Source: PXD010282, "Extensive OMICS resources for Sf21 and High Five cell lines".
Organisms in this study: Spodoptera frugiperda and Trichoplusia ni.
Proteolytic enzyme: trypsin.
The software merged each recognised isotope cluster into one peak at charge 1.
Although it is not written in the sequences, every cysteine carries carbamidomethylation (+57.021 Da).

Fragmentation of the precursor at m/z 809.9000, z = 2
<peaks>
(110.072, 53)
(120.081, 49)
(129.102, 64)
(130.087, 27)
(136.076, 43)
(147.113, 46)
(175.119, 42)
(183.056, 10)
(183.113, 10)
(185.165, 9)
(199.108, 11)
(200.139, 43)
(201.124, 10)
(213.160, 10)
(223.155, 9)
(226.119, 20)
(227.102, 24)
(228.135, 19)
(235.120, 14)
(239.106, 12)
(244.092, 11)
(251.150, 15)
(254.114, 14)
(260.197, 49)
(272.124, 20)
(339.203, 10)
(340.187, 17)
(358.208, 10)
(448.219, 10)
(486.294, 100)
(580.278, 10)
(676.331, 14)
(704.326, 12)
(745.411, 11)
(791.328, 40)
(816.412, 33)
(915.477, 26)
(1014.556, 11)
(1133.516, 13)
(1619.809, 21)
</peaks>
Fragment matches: none made
Candidates: no confident match
Observed mass: 1617.785 Da